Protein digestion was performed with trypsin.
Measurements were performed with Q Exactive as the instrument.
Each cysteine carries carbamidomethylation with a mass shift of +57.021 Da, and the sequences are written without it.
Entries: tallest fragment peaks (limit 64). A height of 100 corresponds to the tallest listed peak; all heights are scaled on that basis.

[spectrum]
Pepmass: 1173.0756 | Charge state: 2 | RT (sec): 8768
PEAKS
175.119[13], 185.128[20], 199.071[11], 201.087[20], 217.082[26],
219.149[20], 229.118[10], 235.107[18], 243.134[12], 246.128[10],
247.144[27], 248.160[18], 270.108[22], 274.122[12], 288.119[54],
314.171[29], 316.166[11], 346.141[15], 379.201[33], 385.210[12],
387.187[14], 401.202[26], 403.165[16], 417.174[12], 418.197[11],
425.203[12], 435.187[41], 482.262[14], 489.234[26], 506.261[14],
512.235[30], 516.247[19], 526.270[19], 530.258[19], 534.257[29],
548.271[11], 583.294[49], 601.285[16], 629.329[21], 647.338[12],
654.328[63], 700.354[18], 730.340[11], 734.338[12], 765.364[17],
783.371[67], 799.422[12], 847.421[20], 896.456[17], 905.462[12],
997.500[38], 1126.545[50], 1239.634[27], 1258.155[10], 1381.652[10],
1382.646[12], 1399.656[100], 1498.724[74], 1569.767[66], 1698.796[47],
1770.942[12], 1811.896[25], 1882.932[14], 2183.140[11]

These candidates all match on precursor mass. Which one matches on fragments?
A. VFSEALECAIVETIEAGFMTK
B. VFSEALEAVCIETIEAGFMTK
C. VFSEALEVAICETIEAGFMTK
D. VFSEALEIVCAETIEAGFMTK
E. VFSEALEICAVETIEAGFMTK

Option B. Matched b and y ions: 16 for A, 20 for B, 17 for C, 16 for D and 16 for E.

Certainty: secure
Interpreted peaks: 248.160 is y2; 379.201 is y3; 526.270 is y4; 583.294 is y5; 654.328 is y6; 783.371 is y7; 896.456 is y8; 997.500 is y9; 1126.545 is y10; 1239.634 is y11; 1399.656 is y12; 1498.724 is y13; 1569.767 is y14; 1698.796 is y15; 1811.896 is y16; 1882.932 is y17; 247.144 is b2; 534.257 is b5; 647.338 is b6; 847.421 is b8; 765.364 is y7-H2O; 1381.652 is y12-H2O; 1382.646 is y12-NH3; 316.166 is b3-H2O; 516.247 is b5-H2O; 629.329 is b6-H2O; 219.149 is a2; 506.261 is a5; 185.128 is internal AL; 199.071 is internal SE-H2O; 201.087 is internal EA; 217.082 is internal SE; 235.107 is internal FS; 243.134 is internal LE; 246.128 is internal CI-CO; 270.108 is internal SEA-H2O; 274.122 is internal CI; 288.119 is internal SEA; 314.171 is internal EAL; 385.210 is internal ALEA; 401.202 is internal SEAL; 403.165 is internal CIE; 435.187 is internal FSEA